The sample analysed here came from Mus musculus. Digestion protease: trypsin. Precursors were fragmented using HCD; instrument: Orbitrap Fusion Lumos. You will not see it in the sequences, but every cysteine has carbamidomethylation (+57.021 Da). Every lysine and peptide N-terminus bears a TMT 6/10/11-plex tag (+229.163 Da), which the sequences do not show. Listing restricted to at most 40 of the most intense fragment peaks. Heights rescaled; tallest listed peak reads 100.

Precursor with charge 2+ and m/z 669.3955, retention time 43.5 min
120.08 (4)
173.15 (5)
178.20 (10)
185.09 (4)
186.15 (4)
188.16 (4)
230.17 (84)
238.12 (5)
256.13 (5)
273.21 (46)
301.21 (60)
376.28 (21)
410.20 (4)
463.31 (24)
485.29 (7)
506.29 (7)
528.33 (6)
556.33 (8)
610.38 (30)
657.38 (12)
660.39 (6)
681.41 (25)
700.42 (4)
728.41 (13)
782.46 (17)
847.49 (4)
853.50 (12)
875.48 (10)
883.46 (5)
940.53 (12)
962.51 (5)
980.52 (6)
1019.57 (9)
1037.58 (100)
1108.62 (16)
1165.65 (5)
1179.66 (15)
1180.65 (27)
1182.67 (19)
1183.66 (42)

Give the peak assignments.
[(1037.58, "y8"), (230.17, "intact tag"), (301.21, "b1"), (273.21, "a1"), (610.38, "y3"), (681.41, "y4"), (463.31, "y2"), (376.28, "y1"), (782.46, "y5"), (728.41, "b6"), (657.38, "b5"), (940.53, "y7"), (853.50, "y6"), (875.48, "b7"), (1019.57, "y8-H2O"), (556.33, "b4"), (485.29, "b3"), (528.33, "a4"), (660.39, "parent-H2O++"), (256.13, "PSA internal"), (238.12, "PSA-H2O internal"), (962.51, "b8"), (847.49, "a7"), (120.08, "immonium F"), (700.42, "a6"), (185.09, "PS internal")]

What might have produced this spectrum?
APSATAFSK
Match probability: 99%

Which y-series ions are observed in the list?
y1, y2, y3, y4, y5, y6, y7 and y8.

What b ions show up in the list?
b1, b3, b4, b5, b6, b7 and b8.